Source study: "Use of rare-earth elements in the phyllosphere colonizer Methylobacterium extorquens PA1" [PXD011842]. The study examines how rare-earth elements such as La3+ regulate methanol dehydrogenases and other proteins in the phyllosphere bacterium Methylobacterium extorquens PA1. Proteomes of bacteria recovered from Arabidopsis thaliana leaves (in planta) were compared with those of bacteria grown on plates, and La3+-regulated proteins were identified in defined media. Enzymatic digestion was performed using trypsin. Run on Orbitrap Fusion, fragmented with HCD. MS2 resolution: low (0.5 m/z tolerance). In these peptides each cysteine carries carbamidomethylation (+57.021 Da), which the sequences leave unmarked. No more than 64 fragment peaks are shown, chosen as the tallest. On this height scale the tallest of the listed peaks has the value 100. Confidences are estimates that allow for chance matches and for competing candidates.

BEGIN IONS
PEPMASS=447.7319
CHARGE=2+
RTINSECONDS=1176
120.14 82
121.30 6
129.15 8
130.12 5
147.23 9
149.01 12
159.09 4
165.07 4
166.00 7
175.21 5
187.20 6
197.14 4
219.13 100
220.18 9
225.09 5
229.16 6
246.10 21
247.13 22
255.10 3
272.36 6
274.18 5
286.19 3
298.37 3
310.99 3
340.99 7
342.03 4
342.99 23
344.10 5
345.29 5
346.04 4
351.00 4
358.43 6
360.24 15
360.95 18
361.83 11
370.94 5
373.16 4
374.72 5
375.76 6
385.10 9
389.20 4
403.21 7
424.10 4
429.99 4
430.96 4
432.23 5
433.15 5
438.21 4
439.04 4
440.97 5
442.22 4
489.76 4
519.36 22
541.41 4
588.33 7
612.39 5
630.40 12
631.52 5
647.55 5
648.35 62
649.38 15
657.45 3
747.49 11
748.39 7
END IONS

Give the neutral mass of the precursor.
893.449 Da, the result of (m/z minus 1.00728) times 2.

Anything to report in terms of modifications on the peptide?
No reportable modification.

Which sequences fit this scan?
FVESGEVK
Estimated confidence: 99%

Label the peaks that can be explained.
147.23 y(1) | 246.10 y(2) | 432.23 y(4) | 519.36 y(5) | 648.35 y(6) | 747.49 y(7) | 247.13 b(2) | 129.15 y(1)-H2O | 630.40 y(6)-H2O | 219.13 a(2) | 631.52 y(6)-H2O+i

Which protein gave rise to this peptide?
Sulfite reductase [NADPH] flavoprotein alpha-component (cysJ, A0A2N9ASB8), residues 341 to 348; the same sequence is also encoded elsewhere (other genes: 1).

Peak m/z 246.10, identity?
mz=246.10; ion=y(2); description=the last 2 residues (VK), charge 1+

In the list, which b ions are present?
b2.